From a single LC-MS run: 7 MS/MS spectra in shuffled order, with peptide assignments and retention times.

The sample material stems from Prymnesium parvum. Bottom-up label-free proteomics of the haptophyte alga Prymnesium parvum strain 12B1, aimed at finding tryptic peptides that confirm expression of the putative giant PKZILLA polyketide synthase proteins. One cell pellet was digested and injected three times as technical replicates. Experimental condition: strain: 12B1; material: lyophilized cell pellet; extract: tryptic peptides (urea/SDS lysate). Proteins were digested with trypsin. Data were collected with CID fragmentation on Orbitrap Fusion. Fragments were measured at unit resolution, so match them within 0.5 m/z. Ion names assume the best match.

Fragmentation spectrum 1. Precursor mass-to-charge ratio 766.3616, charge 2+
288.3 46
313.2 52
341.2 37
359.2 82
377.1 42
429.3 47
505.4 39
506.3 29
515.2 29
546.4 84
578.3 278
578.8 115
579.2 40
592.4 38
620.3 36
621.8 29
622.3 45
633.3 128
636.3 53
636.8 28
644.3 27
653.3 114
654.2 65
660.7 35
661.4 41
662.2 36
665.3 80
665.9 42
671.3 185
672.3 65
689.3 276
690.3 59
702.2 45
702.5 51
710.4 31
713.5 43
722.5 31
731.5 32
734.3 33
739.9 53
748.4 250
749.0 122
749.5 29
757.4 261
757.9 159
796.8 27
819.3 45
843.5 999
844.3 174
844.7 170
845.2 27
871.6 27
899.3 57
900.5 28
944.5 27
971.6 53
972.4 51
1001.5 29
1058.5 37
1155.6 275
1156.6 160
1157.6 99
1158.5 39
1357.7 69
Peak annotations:
m/z 843.5: y7
m/z 578.3: y10 2+
m/z 689.3: b7
m/z 1155.6: y10
m/z 757.4: parent-H2O 2+
m/z 671.3: b7-H2O
m/z 844.3: y7 isotope
m/z 1156.6: y10 isotope
m/z 633.3: y5
m/z 546.4: y4
m/z 359.2: b4-H2O
m/z 1357.7: b13
m/z 690.3: b7 isotope
m/z 899.3: b9
m/z 971.6: y8
m/z 288.3: y2
m/z 377.1: b4
m/z 1058.5: y9
m/z 621.8: y11 2+
m/z 900.5: b9 isotope
Leading candidate: SDSSPSQPLSEELR
Estimated confidence: 0.99
Eluted at 58.2 min

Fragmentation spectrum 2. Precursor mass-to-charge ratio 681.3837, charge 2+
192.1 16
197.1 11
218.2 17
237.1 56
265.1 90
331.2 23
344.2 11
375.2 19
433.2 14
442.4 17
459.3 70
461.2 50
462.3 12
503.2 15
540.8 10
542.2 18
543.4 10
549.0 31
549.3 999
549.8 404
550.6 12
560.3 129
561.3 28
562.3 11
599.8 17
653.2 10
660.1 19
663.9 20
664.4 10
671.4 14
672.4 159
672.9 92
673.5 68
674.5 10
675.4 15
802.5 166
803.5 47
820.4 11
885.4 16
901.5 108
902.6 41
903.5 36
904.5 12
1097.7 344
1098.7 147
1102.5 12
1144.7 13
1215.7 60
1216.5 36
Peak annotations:
m/z 549.3: y10 2+
m/z 1097.7: y10
m/z 802.5: y7
m/z 672.4: parent-H2O 2+
m/z 1098.7: y10 isotope
m/z 560.3: b5 or y5
m/z 901.5: y8
m/z 265.1: b2
m/z 459.3: y4
m/z 1215.7: b11
m/z 237.1: a2
m/z 461.2: b4
m/z 803.5: y7 isotope
m/z 902.6: y8 isotope
m/z 1216.5: b11 isotope
m/z 903.5: b8
m/z 331.2: y3
m/z 218.2: y2
m/z 462.3: b4 isotope
m/z 904.5: b8 isotope
Leading candidate: YTPVVELTQLAK
Estimated confidence: 0.99
Eluted at 90.1 min

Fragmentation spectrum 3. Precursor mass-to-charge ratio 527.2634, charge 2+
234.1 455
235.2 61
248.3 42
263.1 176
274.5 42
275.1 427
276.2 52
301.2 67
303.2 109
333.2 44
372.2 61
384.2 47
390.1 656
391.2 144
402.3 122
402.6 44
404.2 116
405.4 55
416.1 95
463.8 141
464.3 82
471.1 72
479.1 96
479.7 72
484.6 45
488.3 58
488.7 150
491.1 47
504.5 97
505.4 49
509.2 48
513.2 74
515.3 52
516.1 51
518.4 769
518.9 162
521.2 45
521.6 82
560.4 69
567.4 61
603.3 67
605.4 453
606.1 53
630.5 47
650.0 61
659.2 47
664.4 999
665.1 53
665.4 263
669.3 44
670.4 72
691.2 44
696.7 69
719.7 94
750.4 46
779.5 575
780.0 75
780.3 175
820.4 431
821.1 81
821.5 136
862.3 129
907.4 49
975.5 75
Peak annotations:
m/z 664.4: y6
m/z 518.4: parent-H2O 2+
m/z 390.1: b3
m/z 779.5: y7
m/z 234.1: y2
m/z 820.4: b7
m/z 275.1: b2
m/z 391.2: b3 isotope
m/z 463.8: y8 2+
m/z 404.2: y4
m/z 567.4: y5
m/z 372.2: b3-H2O
m/z 907.4: b8
Leading candidate: (+27.99)-VFDPYGLSK
Estimated confidence: 0.85
Alternatives: another sequence or form (prob. 0.15)
Eluted at 101.5 min

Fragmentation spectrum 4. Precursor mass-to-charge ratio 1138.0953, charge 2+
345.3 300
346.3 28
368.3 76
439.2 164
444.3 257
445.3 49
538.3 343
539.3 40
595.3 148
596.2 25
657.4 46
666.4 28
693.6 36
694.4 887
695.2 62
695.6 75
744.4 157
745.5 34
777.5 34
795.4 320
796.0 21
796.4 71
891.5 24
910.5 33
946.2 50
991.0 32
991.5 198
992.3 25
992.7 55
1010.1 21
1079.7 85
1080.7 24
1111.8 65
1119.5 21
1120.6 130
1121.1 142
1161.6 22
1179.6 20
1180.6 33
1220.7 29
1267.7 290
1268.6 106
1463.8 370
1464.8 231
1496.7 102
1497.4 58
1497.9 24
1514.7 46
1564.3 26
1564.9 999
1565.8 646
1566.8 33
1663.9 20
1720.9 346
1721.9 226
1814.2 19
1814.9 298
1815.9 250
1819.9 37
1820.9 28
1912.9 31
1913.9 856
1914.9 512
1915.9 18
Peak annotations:
m/z 1564.9: y16
m/z 694.4: b8-NH3
m/z 1913.9: b21-NH3
m/z 1565.8: y16 isotope
m/z 1914.9: b21-NH3 isotope
m/z 1463.8: y15
m/z 1720.9: y18
m/z 538.3: b6-NH3
m/z 795.4: b9-NH3
m/z 345.3: y3
m/z 1814.9: b20-NH3
m/z 1267.7: y13
m/z 444.3: y4
m/z 1815.9: b20-NH3 isotope
m/z 1464.8: y15 isotope
m/z 1721.9: y18 isotope
m/z 991.5: b11-NH3
m/z 439.2: b5-NH3
m/z 744.4: y8
m/z 595.3: b7-NH3
m/z 1268.6: y13 isotope
m/z 1079.7: y11
m/z 368.3: b4-NH3
m/z 695.2: b8-NH3 isotope
m/z 946.2: y20 2+
m/z 445.3: y4 isotope
m/z 1514.7: b16-NH3
m/z 657.4: y7
m/z 539.3: b6-NH3 isotope
m/z 1819.9: y19
m/z 745.5: y8 isotope
m/z 1180.6: y12
m/z 910.5: y19 2+
m/z 1912.9: b21-H2O
m/z 1820.9: y19 isotope
m/z 596.2: b7-NH3 isotope
m/z 1080.7: y11 isotope
m/z 1010.1: y22 2+
m/z 1179.6: b13-NH3
m/z 1663.9: y17
Leading candidate: QQGAAVGVTPVSTSTFSGGVVPTK
Estimated confidence: 0.99
Eluted at 93.7 min

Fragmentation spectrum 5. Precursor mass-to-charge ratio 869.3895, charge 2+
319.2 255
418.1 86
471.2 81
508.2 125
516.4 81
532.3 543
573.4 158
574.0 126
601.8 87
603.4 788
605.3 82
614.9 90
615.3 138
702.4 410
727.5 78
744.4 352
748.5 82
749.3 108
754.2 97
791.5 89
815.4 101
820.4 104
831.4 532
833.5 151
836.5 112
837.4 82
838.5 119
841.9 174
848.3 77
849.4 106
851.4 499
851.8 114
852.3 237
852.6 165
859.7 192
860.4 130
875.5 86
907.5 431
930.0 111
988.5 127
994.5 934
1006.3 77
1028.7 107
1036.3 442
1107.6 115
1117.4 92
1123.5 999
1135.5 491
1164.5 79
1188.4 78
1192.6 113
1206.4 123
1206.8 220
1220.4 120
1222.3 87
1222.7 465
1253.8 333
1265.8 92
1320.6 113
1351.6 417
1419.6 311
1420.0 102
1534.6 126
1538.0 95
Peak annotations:
m/z 1123.5: y10
m/z 994.5: y9
m/z 603.4: y6
m/z 532.3: y5
m/z 831.4: y8
m/z 1135.5: b10
m/z 1222.7: y11
m/z 1036.3: b9
m/z 907.5: b8
m/z 1351.6: y12
m/z 702.4: y7
m/z 744.4: b7
m/z 1419.6: b13
m/z 319.2: y3
m/z 615.3: b6
m/z 860.4: parent-H2O 2+
m/z 1534.6: b14
m/z 1206.4: b11
m/z 1320.6: b12
m/z 1117.4: b10-H2O
m/z 516.4: b5
m/z 1188.4: b11-H2O
Leading candidate: AEGEEVEYEVANVDGK
Estimated confidence: 0.99
Eluted at 69.7 min

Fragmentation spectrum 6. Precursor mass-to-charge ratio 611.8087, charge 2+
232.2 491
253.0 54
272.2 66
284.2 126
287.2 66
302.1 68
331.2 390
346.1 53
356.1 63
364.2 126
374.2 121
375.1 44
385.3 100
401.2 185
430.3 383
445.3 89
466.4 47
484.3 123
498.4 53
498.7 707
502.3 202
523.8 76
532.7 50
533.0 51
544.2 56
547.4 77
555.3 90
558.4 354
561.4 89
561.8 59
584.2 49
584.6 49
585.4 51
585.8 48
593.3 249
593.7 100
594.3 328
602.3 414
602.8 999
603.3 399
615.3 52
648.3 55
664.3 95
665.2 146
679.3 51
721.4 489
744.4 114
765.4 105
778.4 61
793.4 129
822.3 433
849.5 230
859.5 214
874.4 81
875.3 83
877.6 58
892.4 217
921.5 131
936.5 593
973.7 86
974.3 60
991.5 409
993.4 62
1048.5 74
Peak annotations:
m/z 602.8: parent-H2O 2+
m/z 936.5: y8
m/z 232.2: y2
m/z 721.4: y6
m/z 991.5: b9
m/z 331.2: y3
m/z 430.3: y4
m/z 558.4: y5
m/z 849.5: y7
m/z 892.4: b8
m/z 502.3: b5
m/z 665.2: b6
m/z 793.4: b7
m/z 484.3: b5-H2O
m/z 374.2: b4
m/z 765.4: a7
m/z 561.4: y10 2+
m/z 875.3: b8-NH3
m/z 874.4: b8-H2O
m/z 523.8: y9-H2O 2+
m/z 1048.5: b10
m/z 287.2: b3
m/z 356.1: b4-H2O
m/z 648.3: b6-NH3
m/z 346.1: a4
m/z 533.0: y9 2+
m/z 375.1: b4 isotope
Leading candidate: TGQSQYQVVGR
Estimated confidence: 0.99
Eluted at 33.3 min

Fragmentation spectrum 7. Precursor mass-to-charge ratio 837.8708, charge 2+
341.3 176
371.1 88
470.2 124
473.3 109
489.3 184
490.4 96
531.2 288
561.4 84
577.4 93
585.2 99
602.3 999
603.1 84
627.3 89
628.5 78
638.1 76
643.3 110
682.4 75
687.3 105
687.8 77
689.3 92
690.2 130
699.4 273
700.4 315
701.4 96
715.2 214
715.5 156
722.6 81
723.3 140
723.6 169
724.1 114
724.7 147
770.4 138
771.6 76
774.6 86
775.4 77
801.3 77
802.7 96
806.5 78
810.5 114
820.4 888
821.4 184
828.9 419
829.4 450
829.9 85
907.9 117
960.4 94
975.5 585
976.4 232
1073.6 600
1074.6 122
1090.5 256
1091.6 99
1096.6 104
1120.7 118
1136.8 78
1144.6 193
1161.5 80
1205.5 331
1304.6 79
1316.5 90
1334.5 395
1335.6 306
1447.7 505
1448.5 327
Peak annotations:
m/z 602.3: y6
m/z 1073.6: b9
m/z 975.5: y9
m/z 1447.7: y13
m/z 828.9: parent-H2O 2+
m/z 1334.5: y12
m/z 1205.5: y11
m/z 1448.5: y13 isotope
m/z 700.4: b6
m/z 1335.6: y12 isotope
m/z 531.2: y5
m/z 1090.5: y10
m/z 976.4: y9 isotope
m/z 1144.6: b10
m/z 341.3: b3
m/z 715.5: y13-H2O 2+ or y7
m/z 470.2: b4
m/z 1074.6: b9 isotope
m/z 1091.6: y10 isotope
m/z 701.4: b6 isotope
m/z 960.4: b8
m/z 371.1: y4
m/z 603.1: y6 isotope
m/z 1304.6: b11
m/z 682.4: b6-H2O
Leading candidate: VQIEDDPYIAC(+57.02)SGAH
Estimated confidence: 0.99
Eluted at 70.3 min